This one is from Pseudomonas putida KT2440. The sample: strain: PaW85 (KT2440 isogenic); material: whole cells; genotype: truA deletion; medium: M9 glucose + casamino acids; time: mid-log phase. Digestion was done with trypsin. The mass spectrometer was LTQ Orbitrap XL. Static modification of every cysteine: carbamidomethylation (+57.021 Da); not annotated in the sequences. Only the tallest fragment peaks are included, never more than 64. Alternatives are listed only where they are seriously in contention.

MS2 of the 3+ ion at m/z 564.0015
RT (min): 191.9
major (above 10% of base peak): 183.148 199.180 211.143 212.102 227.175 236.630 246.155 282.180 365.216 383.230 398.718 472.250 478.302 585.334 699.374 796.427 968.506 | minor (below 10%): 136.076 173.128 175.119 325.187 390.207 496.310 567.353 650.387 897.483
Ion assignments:
175.12,y1
246.16,y2
472.25,y4
236.63,y4^2
585.33,y5
699.37,y6
796.43,y7
398.72,y7^2
897.48,y8
968.51,y9
227.18,b2
390.21,y7-NH3^2
199.18,a2
183.15,LP-CO internal
211.14,LP internal
212.10,PN internal
282.18,PLA internal
325.19,PNL internal
383.23,PLAT internal
496.31,PLATI internal
Candidates, best first: {"LLPLATIATPNLPEAR": "99%"}
Calculated mass: 1688.9825 Da; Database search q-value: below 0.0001; Protein: hydroxymethylpyrimidine kinase (thiD, Q88DP2); Location: 133-148